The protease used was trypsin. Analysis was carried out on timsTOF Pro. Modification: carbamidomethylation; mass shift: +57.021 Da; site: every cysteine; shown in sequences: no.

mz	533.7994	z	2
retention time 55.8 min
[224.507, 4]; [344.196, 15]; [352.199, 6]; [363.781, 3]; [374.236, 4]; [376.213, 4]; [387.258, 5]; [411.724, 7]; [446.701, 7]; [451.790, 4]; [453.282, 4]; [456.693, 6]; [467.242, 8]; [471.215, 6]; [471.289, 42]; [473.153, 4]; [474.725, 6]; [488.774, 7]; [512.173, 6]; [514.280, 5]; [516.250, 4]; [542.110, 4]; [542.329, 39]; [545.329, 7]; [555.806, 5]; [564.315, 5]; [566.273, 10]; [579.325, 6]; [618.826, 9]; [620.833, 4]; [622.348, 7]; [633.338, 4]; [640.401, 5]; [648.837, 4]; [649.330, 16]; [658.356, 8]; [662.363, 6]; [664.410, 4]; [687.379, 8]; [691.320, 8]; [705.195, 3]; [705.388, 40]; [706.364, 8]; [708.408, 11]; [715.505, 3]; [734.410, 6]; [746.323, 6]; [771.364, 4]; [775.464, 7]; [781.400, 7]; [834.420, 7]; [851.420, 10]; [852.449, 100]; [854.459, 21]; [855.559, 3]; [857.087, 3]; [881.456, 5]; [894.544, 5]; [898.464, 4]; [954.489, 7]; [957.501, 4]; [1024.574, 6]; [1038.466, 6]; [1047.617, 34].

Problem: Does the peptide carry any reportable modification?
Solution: No, nothing to report.

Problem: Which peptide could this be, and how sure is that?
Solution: TLFYAPGLGK [high]

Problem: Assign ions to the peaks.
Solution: {"344.196": "b3-H2O", "374.236": "y4", "471.289": "y5", "542.329": "y6", "705.388": "y7", "852.449": "y8"}

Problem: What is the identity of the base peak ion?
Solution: Ion: y8. m/z: 852.449. Corresponds to the last 8 residues (FYAPGLGK), charge 1+.

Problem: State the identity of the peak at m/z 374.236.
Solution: m/z 374.236 represents y4, namely the last 4 residues (GLGK), charge 1+.

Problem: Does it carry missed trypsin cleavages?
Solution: Missed cleavages: none.